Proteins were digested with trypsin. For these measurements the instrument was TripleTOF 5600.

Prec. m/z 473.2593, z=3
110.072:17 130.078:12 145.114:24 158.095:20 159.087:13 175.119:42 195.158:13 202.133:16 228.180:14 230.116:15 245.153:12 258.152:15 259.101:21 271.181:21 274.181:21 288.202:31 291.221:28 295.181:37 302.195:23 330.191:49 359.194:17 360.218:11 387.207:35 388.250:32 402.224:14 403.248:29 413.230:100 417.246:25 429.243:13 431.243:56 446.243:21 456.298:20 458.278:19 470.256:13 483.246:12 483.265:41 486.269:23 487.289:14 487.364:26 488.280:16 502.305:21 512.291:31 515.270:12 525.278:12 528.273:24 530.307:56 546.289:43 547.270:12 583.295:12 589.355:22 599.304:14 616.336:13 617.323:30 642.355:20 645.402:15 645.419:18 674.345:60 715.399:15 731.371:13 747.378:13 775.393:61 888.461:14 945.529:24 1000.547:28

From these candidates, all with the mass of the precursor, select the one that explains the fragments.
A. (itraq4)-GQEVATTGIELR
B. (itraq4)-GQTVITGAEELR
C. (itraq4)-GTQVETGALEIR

Select B ((itraq4)-GQTVITGAEELR).

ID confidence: near certain, 99%
Peak assignments:
| m/z | ion |
|---|---|
| 175.119 | y1 |
| 288.202 | y2 |
| 417.246 | y3 |
| 546.289 | y4 |
| 617.323 | y5 |
| 674.345 | y6 |
| 775.393 | y7 |
| 888.461 | y8 |
| 202.133 | b1 |
| 330.191 | b2 |
| 431.243 | b3 |
| 530.307 | b4 |
| 158.095 | y1-NH3 |
| 271.181 | y2-NH3 |
| 528.273 | y4-H2O |
| 599.304 | y5-H2O |
| 413.230 | b3-H2O |
| 512.291 | b4-H2O |
| 302.195 | a2 |
| 403.248 | a3 |
| 230.116 | QT internal |